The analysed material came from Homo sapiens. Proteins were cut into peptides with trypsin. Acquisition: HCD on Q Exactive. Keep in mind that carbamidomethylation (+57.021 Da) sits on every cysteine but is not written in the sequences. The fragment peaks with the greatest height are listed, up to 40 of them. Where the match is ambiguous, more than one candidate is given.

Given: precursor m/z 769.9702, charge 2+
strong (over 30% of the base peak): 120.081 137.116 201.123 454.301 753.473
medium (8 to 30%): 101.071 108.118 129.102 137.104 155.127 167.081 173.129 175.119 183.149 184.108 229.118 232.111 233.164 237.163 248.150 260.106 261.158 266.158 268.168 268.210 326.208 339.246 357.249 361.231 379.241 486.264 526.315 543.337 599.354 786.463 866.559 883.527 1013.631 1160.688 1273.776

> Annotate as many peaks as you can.
155.13 is y1, 268.21 is y2, 339.25 is y3, 543.34 is y5, 753.47 is y7, 866.56 is y8, 1013.63 is y9, 1160.69 is y10, 1273.78 is y11, 266.16 is b2, 379.24 is b3, 526.32 is b4, 786.46 is b6, 883.53 is b7, 137.12 is y1-H2O, 248.15 is b2-H2O, 361.23 is b3-H2O, 233.16 is internal-LF-CO, 261.16 is internal-LF, 599.35 is internal-PLGFAL, 120.08 is F immonium

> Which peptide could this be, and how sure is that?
{"K(+8.01)ELFFLPLGFALK(+8.01)": "99%"}

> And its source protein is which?
DNA-directed RNA polymerase I subunit RPA2 (POLR1B, Q9H9Y6), residues 242 to 254.

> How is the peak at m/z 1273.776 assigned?
That peak, m/z 1273.776, is y11: the last 11 residues (LFFLPLGFALK), charge 1+.

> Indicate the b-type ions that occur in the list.
b2, b3, b4, b6 and b7.

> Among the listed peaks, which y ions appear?
y1, y2, y3, y5, y7, y8, y9, y10 and y11.